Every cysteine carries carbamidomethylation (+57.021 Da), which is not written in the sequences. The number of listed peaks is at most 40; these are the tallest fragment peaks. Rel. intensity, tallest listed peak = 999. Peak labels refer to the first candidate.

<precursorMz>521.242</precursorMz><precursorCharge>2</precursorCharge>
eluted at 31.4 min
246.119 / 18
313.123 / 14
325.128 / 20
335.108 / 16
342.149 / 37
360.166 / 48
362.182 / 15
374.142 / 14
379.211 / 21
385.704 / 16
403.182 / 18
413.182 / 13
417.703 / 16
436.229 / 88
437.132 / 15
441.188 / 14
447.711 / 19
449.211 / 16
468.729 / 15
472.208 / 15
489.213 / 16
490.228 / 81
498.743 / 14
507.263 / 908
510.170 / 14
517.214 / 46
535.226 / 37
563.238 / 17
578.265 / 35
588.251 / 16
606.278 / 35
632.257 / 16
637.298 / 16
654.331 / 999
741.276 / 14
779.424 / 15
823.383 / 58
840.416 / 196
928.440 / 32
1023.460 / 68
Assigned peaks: 362.182 (y(3)-17); 379.211 (y(3)); 436.229 (y(4)); 507.263 (y(5)); 517.214 (b(5)-18); 535.226 (b(5)); 588.251 (b(6)-18); 606.278 (b(6)); 637.298 (y(6)-17); 654.331 (y(6)); 823.383 (y(7)-17); 840.416 (y(7))
Candidate sequences:
* GGSWFAGFGR - very high, 99%
Modifications: none
Elemental formula: C49H64N14O12
Monoisotopic mass: 1040.4828 Da
Backbone bonds with an ion: 5 of 9
Species: Periconia digitata
Order not fixed by the main ion series: G1-S3, F8-R10

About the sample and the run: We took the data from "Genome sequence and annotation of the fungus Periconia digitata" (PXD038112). Organism of origin: Periconia digitata. Conditions of this sample: strain: Y3 (CNCM I-4278); material: mycelium. The peptides result from digestion with trypsin. Note that the instrument was timsTOF Pro.